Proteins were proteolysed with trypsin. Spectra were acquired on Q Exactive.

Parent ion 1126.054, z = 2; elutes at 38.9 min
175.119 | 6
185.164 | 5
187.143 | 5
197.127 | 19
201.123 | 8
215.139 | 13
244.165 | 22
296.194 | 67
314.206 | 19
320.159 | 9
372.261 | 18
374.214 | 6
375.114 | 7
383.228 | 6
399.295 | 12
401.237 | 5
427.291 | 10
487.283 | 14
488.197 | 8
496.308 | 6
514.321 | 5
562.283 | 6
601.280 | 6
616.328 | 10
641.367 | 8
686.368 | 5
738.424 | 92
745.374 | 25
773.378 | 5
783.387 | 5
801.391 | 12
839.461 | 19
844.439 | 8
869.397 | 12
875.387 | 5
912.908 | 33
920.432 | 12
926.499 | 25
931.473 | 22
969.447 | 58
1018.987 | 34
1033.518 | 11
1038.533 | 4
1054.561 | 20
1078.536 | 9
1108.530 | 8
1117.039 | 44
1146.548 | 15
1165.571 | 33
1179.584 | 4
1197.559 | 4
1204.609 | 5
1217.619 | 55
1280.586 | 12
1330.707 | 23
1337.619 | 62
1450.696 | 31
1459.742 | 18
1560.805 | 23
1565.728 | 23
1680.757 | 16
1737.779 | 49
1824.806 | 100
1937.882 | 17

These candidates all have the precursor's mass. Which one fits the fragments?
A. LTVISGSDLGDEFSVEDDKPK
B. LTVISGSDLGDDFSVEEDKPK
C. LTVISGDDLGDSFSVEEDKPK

Option C, LTVISGDDLGDSFSVEEDKPK. Per candidate, the matched b and y ions number 15 for A, 20 for B and 27 for C.

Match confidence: high
Fragment matches:
244.165 → y2
372.261 → y3
487.283 → y4
616.328 → y5
745.374 → y6
844.439 → y7
931.473 → y8
1078.536 → y9
1165.571 → y10
1280.586 → y11
1337.619 → y12
1450.696 → y13
1565.728 → y14
1680.757 → y15
1737.779 → y16
869.397 → y16++
1824.806 → y17
912.908 → y17++
1937.882 → y18
969.447 → y18++
1018.987 → y19++
215.139 → b2
314.206 → b3
427.291 → b4
514.321 → b5
686.368 → b7
801.391 → b8
197.127 → b2-H2O
296.194 → b3-H2O
496.308 → b5-H2O
783.387 → b8-H2O
187.143 → a2
399.295 → a4
1117.039 → parent-H2O++
201.123 → internal TV
375.114 → internal SGDD
401.237 → internal TVIS